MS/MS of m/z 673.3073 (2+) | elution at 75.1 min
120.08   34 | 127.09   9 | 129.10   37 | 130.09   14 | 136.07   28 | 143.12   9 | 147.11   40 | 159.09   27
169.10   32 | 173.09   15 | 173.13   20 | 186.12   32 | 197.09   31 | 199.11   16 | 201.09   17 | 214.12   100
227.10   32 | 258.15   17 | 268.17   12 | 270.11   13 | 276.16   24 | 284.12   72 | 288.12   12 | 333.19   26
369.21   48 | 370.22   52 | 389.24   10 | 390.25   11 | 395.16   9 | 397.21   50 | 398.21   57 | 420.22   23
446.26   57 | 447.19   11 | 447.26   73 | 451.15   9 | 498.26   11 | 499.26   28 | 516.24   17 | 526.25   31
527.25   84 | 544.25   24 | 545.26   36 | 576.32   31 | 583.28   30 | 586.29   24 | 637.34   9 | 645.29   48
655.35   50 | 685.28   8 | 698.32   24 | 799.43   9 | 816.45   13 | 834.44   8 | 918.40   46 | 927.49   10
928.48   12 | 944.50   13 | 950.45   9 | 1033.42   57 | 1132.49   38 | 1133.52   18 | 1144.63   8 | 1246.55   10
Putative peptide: VNVDGYDYSWK - confident, 99%
Precursor mass error: +1.1 ppm; Explained intensity: 31%; Backbone bonds with an ion: 8 of 10; Specificity: one end was not made by the enzyme; Residues whose order the peaks leave open: V1-N2, G5-Y6
Annotated peaks: y1-H2O at 129.10, y1-NH3 at 130.09, imm Y at 136.07, y1 at 147.11, imm W at 159.09, a2 at 186.12, b2-NH3 at 197.09, b2 at 214.12, y2 at 333.19, y3 at 420.22, int. DGYD at 451.15, y4 at 583.28, y5 at 698.32, y7 at 918.40, y8 at 1033.42, y9 at 1132.49

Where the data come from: The sample is from Homo sapiens. The digestion used trypsin. Instrument: LTQ Orbitrap Elite; fragmentation: HCD.